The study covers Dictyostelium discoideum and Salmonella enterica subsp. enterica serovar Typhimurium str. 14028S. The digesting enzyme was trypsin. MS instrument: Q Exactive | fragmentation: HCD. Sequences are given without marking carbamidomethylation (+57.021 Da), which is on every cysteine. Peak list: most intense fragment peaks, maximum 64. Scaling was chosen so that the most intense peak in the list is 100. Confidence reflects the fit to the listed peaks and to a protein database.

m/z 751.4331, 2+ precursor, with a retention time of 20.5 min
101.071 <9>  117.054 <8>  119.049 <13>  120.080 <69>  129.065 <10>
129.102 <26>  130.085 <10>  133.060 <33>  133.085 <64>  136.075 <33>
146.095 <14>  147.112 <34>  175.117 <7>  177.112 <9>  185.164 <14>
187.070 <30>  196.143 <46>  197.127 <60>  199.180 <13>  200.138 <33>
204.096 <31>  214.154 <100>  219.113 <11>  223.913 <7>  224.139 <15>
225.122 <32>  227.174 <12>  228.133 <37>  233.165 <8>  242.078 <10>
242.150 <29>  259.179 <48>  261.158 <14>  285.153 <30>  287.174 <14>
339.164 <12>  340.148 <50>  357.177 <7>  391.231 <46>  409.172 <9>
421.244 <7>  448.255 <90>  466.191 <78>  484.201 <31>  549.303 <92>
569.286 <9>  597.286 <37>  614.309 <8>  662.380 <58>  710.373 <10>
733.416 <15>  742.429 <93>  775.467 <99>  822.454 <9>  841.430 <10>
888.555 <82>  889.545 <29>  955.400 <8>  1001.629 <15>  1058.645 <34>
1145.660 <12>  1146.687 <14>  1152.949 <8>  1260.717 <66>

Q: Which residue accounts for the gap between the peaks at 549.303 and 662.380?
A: The two peaks differ by 113.077; this matches leucine or isoleucine (L/I), residue mass 113.084.

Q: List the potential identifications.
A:
#1 QLDSGLILITGPFK, 99%

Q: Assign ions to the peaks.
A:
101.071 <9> [a(1)]  117.054 <8> [?]  119.049 <13> [?]  120.080 <69> [immonium F]  129.065 <10> [?]
129.102 <26> [y(1)-H2O]  130.085 <10> [y(1)-NH3]  133.060 <33> [?]  133.085 <64> [?]  136.075 <33> [?]
146.095 <14> [?]  147.112 <34> [y(1)]  175.117 <7> [?]  177.112 <9> [?]  185.164 <14> [?]
187.070 <30> [?]  196.143 <46> [?]  197.127 <60> [?]  199.180 <13> [internal LI-CO]  200.138 <33> [?]
204.096 <31> [?]  214.154 <100> [a(2)]  219.113 <11> [?]  223.913 <7> [?]  224.139 <15> [b(2)-H2O]
225.122 <32> [b(2)-NH3]  227.174 <12> [internal LI]  228.133 <37> [?]  233.165 <8> [?]  242.078 <10> [?]
242.150 <29> [b(2)]  259.179 <48> [?]  261.158 <14> [?]  285.153 <30> [?]  287.174 <14> [?]
339.164 <12> [b(3)-H2O]  340.148 <50> [b(3)-NH3]  357.177 <7> [b(3)]  391.231 <46> [y(3)]  409.172 <9> [?]
421.244 <7> [?]  448.255 <90> [y(4)]  466.191 <78> [?]  484.201 <31> [b(5)-NH3]  549.303 <92> [y(5)]
569.286 <9> [?]  597.286 <37> [b(6)-NH3]  614.309 <8> [b(6)]  662.380 <58> [y(6)]  710.373 <10> [b(7)-NH3]
733.416 <15> [?]  742.429 <93> [precursor-H2O++]  775.467 <99> [y(7)]  822.454 <9> [?]  841.430 <10> [?]
888.555 <82> [y(8)]  889.545 <29> [?]  955.400 <8> [?]  1001.629 <15> [y(9)]  1058.645 <34> [y(10)]
1145.660 <12> [?]  1146.687 <14> [?]  1152.949 <8> [?]  1260.717 <66> [y(12)]

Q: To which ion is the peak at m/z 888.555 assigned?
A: mz=888.555; ion=y(8); description=the last 8 residues (ILITGPFK), charge 1+

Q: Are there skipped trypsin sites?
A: No, none.